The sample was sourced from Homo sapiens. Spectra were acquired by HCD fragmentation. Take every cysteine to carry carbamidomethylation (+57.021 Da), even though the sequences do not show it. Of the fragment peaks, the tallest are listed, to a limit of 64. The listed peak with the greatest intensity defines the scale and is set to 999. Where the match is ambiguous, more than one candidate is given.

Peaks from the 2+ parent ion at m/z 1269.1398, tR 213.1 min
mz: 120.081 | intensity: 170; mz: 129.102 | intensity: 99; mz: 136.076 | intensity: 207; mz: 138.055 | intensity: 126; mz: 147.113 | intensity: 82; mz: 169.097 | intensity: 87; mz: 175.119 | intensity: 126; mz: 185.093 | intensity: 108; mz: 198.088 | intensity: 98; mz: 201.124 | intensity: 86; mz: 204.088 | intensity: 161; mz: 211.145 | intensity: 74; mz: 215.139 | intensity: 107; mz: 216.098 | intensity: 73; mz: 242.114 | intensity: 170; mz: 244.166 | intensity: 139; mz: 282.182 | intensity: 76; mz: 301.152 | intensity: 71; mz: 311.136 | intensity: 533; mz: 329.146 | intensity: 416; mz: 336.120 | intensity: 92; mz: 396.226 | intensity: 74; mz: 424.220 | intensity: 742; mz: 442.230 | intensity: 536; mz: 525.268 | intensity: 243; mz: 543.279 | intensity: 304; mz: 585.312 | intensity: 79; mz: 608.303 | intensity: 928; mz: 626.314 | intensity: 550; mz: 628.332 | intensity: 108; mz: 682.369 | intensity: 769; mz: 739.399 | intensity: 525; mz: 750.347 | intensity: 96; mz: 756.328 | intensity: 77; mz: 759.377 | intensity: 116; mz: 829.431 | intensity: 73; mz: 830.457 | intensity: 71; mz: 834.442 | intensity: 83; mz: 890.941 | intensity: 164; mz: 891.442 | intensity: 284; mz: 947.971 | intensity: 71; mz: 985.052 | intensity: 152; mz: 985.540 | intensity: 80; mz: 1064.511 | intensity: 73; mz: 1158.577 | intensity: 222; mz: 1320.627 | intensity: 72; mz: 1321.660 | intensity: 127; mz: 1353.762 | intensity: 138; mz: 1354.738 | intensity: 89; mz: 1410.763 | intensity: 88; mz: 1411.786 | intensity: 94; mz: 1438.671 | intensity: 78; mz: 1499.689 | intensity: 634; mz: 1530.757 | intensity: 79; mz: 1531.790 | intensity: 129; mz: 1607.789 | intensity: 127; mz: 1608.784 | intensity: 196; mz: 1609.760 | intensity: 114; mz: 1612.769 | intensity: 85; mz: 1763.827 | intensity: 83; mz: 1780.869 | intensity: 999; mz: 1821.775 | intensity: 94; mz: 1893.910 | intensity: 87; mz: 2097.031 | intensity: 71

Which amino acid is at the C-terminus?
Lysine, i.e. K.

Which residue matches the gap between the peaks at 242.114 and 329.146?
A difference of 87.032 is observed; it matches serine (S), residue mass 87.032.

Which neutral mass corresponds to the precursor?
2536.265 Da, i.e. (m/z − 1.00728) × 2.

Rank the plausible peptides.
  [+42.0106]-AAGSITTLPALPEDGGSGAFPPGHFK (confidence 0.99)

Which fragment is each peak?
y1 147.11 | y5 585.31 | y6 682.37 | y7 829.43 | y12 1158.58 | y15 1499.69 | y15²⁺ 750.35 | y16 1612.77 | y18 1780.87 | y18²⁺ 890.94 | b2 185.09 | b3 242.11 | b4 329.15 | b5 442.23 | b6 543.28 | y1-H2O 129.10 | y18-NH3 1763.83 | b4-H2O 311.14 | b5-H2O 424.22 | b6-H2O 525.27 | b7-H2O 626.31 | b8-H2O 739.40 | a4 301.15 | internal PA 169.10 | internal AGS-H2O 198.09 | internal SI 201.12 | internal LP 211.15 | internal IT 215.14 | internal AGS 216.10 | internal LPA 282.18 | immonium F 120.08 | y18²⁺ isotope 891.44

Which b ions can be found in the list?
b2, b3, b4, b5 and b6.